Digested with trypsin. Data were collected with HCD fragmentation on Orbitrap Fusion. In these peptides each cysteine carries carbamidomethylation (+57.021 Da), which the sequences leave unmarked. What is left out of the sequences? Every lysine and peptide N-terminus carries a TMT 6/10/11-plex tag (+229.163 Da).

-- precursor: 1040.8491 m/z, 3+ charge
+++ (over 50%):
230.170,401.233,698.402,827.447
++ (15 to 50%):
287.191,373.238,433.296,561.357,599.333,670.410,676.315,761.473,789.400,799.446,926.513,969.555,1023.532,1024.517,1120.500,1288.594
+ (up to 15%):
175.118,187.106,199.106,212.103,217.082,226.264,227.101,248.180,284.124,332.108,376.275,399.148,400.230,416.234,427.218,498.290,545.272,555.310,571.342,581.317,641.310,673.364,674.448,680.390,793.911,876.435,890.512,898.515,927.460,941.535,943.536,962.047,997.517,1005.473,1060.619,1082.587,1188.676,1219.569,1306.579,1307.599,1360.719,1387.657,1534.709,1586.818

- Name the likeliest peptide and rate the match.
  ADEMLSEDVSVEPEGDQGLESLQGK
Posterior probability: 0.99

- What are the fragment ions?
  376.275 → y1
433.296 → y2
561.357 → y3
761.473 → y5
890.512 → y6
1060.619 → y8
1188.676 → y9
1360.719 → y11
1586.818 → y13
793.911 → y13^2
416.234 → b2
545.272 → b3
676.315 → b4
789.400 → b5
876.435 → b6
1005.473 → b7
1120.500 → b8
1219.569 → b9
1534.709 → b12
1288.594 → b10-18
1387.657 → b11-18
284.124 → internal-PEG
332.108 → internal-SED
399.148 → internal-PEGD
230.170 → whole tag

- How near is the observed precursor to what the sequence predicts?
  Theory gives m/z 1040.8480; the error is then +1.0 ppm.

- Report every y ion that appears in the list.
  y1, y2, y3, y5, y6, y8, y9, y11 and y13.

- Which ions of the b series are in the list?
  b2, b3, b4, b5, b6, b7, b8, b9 and b12.